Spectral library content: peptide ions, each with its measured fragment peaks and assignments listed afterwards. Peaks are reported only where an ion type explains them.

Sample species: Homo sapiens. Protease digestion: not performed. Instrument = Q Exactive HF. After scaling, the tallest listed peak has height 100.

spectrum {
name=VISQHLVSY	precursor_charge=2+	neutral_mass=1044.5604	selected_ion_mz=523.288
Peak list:
84.0450; 10% = immonium Q-17
86.0970; 97% = immonium L/I
101.0710; 7% = immonium Q
136.0760; 45% = immonium Y
182.0810; 53% = y1
185.1650; 100% = a2
213.1600; 19% = b2
251.1500; 10% = int. HL
269.1130; 42% = y2
353.1560; 22% = int. SQH
466.2410; 31% = int. ISQH
565.3090; 49% = b5
678.3930; 24% = b6
777.4610; 13% = b7
833.4150; 15% = y7
846.4770; 7% = b8-18
}
Confidence: 0.99

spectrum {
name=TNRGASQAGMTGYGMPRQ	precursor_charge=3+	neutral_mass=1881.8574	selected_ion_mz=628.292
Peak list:
136.0760; 36% = immonium Y
159.0770; 6% = int. AS
193.0970; 5% = int. GY-28
221.0930; 5% = int. GY
376.1820; 8% = y6^2+
400.2310; 41% = y3
422.2070; 7% = b9^2+
455.2180; 5% = y8^2+
531.2720; 8% = y4
557.7570; 10% = b12-18^2+
588.2930; 80% = y5
715.3480; 17% = b7
751.3550; 39% = y6
786.3810; 17% = b8
808.3780; 100% = y7
825.3980; 15% = b9-18
843.4090; 65% = b9
909.4260; 54% = y8
946.4580; 7% = a10
974.4440; 22% = b10
1040.4690; 8% = y9
1097.4910; 7% = y10
1132.5200; 23% = b12
}
Confidence: 0.99

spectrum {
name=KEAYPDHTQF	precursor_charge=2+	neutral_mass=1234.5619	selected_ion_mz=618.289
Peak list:
101.0720; 13% = immonium Q
110.0720; 15% = immonium H
120.0810; 15% = immonium F
136.0760; 36% = immonium Y
230.1120; 17% = int. TQ
240.1350; 38% = b2-18
258.1450; 13% = b2
276.1340; 20% = y2-18
277.1190; 15% = y2-17
294.1450; 10% = y2
312.1560; 13% = b3-17
412.6820; 9% = b7-17^2+
421.1960; 8% = b7^2+
464.2500; 8% = a4
492.2470; 25% = b4
514.2410; 10% = y4-18
532.2500; 13% = y4
579.2530; 11% = int. PDHTQ
704.3260; 9% = b6
726.3190; 23% = y6-18
744.3330; 100% = y6
841.3840; 16% = b7
907.3930; 24% = y7
942.4270; 58% = b8
960.4240; 10% = y8-18
978.4340; 42% = y8
1052.4840; 30% = b9-18
1070.4910; 42% = b9
1089.4630; 25% = y9-18
1107.4771; 20% = y9
}
Confidence: 0.99

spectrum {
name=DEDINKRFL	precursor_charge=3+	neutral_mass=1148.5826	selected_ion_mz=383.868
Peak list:
84.0450; 12% = immonium E-18
84.0820; 6% = immonium K-17
86.0970; 88% = immonium L/I
88.0400; 27% = a1
102.0560; 8% = immonium E
120.0810; 16% = immonium F
132.1020; 7% = y1
217.0830; 24% = a2
245.0780; 8% = b2
279.1710; 5% = y2
330.6950; 7% = y5-17^2+
435.2740; 8% = y3
508.7810; 6% = y8-18^2+
563.3700; 13% = y4
660.3920; 5% = y5-17
677.4110; 83% = y5
790.4940; 51% = y6
888.4950; 10% = y7-17
905.5210; 100% = y7
}
Confidence: 0.99

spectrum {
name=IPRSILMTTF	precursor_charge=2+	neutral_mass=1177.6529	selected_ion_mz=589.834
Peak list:
86.0970; 100% = immonium L/I
104.0530; 44% = immonium M
120.0810; 66% = immonium F
166.0860; 87% = y1
267.1340; 70% = y2
567.3610; 18% = b5
680.4440; 72% = b6
783.4870; 28% = a7
811.4860; 96% = b7
884.5340; 25% = a8
894.5180; 51% = b8-18
912.5320; 46% = b8
}
Confidence: 0.99